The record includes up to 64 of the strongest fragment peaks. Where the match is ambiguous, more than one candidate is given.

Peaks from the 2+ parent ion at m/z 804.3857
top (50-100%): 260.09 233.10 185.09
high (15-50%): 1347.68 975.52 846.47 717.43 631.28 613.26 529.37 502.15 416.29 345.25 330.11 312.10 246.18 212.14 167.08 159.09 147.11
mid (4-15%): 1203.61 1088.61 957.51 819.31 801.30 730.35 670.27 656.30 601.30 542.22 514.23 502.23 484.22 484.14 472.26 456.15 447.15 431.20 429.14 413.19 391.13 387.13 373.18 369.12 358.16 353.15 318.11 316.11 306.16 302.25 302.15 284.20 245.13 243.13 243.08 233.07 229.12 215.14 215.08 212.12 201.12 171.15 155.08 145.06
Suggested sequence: EMSGDLEEGMLAVVK, very high
Formula: C67H114N16O25S2
Theoretical neutral mass: 1606.7582 Da
Backbone bonds with an ion: 10 of 14
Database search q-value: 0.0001
Protein match: Annexin A11 (ANXA11, P50995)
Organism: Homo sapiens
Neutral mass: 1606.757 Da
Labelled peaks: y1 (147.11), y2 (246.18), y3 (345.25), y4 (416.29), y5 (529.37), y7 (717.43), y8 (846.47), y9 (975.52), y10 (1088.61), y13 (1347.68), y9-H2O (957.51), b2-H2O (243.08), b3-H2O (330.11), b4-H2O (387.13), a2 (233.10), int. SGD (260.09), int. LAV (284.20), int. GML (302.15), int. EEG (316.11), int. EGM (318.11), int. MSGD (391.13), int. EGML (431.20)

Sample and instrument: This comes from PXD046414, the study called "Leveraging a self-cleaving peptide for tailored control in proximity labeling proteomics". The sample derives from Homo sapiens. Sample conditions: material: cells; extract: streptavidin pull-down of biotinylated proteins. Protein digestion was performed with trypsin. Measured on Q Exactive HF. Fragment m/z values are singly charged equivalents where a charge could be assigned, and as recorded otherwise.